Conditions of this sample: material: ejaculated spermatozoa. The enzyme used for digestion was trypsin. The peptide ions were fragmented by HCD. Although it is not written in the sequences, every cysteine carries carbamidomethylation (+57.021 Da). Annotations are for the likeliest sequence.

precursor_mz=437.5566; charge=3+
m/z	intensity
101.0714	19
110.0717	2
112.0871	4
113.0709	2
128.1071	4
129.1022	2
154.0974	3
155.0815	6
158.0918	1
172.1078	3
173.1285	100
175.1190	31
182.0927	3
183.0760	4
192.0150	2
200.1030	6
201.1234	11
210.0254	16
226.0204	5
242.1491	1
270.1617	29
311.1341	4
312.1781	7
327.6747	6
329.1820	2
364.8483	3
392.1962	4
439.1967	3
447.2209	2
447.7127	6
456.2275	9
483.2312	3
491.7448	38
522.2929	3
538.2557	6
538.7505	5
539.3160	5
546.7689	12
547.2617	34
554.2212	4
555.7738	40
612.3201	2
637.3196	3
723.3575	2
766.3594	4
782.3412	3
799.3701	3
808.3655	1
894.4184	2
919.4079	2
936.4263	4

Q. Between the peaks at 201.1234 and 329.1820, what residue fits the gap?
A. The step is 128.0586; glutamine (Q) has residue mass 128.0586 and matches it.

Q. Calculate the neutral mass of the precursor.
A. (m/z − 1.00728) × 3 = 1309.648 Da.

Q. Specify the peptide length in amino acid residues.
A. Residue count: 11.

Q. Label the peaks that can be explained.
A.
175.1190 → y1 +R
312.1781 → y2 +H
539.3160 → y4 +AR
270.1617 → y4²⁺
327.6747 → y5²⁺ +D
392.1962 → y6²⁺ +E
456.2275 → y7²⁺ +Q
491.7448 → y8²⁺ +A
555.7738 → y9²⁺ +Q
612.3201 → y10²⁺ +L
201.1234 → b2 +SL
329.1820 → b3 +Q
158.0918 → y1-NH3
522.2929 → y4-NH3
637.3196 → y5-NH3
766.3594 → y6-NH3
894.4184 → y7-NH3
447.2209 → y7-H2O²⁺
447.7127 → y7-NH3²⁺
483.2312 → y8-NH3²⁺
546.7689 → y9-H2O²⁺
547.2617 → y9-NH3²⁺
173.1285 → a2
172.1078 → int(QA-CO)
200.1030 → int(QA)
242.1491 → int(LQ)
101.0714 → immonium Q
110.0717 → immonium H
112.0871 → immonium R-NH3

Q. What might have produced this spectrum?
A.
* SLQAQEDARHR | firm

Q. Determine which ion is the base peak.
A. That peak, m/z 173.1285, is a2: the first 2 residues (SL), charge 1+, minus CO.

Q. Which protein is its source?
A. Mitochondria-eating protein (SPATA18, Q8TC71), residues 176 to 186.